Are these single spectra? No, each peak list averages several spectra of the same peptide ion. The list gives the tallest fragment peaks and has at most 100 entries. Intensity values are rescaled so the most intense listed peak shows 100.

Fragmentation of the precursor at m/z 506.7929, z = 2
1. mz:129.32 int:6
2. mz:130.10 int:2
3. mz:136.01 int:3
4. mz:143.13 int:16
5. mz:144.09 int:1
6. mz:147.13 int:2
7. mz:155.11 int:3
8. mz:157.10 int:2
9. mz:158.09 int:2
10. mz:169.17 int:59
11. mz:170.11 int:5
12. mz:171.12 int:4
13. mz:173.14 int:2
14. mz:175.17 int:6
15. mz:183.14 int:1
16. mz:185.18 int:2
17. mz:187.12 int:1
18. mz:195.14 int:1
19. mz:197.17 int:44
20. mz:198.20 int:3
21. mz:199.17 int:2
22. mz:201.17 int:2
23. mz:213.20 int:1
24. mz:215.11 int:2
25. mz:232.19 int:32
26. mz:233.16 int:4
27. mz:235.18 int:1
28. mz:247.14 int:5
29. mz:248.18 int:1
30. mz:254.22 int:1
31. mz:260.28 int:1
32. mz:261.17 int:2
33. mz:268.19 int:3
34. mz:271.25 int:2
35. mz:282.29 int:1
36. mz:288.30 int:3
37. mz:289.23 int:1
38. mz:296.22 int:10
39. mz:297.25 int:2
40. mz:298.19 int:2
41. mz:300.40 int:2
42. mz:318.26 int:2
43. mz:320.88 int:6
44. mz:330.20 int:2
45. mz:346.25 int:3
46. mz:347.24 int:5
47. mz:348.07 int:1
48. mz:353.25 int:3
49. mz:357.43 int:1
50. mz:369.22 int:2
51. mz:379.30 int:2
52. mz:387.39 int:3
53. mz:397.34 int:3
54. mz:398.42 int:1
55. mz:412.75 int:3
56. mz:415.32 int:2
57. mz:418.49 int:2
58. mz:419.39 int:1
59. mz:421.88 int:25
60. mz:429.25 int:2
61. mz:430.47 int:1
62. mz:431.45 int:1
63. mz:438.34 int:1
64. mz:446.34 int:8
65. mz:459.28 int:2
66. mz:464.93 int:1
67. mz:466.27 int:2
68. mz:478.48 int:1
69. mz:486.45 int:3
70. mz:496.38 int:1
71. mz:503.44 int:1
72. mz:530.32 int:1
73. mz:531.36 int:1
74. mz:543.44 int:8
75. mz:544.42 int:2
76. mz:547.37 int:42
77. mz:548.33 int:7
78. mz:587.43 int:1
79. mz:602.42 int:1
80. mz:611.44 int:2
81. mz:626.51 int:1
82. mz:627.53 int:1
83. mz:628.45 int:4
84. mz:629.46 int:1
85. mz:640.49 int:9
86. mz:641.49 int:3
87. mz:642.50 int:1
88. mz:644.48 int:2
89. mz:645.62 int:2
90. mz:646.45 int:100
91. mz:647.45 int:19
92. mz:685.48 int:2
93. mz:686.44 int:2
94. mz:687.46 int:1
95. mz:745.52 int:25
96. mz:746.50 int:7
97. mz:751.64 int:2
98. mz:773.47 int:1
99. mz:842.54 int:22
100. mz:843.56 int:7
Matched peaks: y1 +R (175.17), y2 +G (232.19), y3 +D (347.24), y4 +V (446.34), y5 +T (547.37), y6 +V (646.45), y7 +V (745.52), y8 +P (842.54), y8^2 (421.88), b3 +GIP (268.19), y6-H2O (628.45), a2 (143.13), y5 iso1 (548.33), y6-H2O iso1 (629.46), y6 iso1 (647.45), y7 iso1 (746.50), y8 iso1 (843.56)
Sequences that fit: {"GIPVVTVDGR": "99%"}
Modifications: none; Formula: C44H77N13O14; Monoisotopic mass: 1011.5713 Da; Bonds covered: 8 of 9; Order taken from the database: G1-I2

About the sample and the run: Sample from Zea mays. Fragmentation method: HCD. Fragment masses are of low resolution, good to about 0.5 m/z.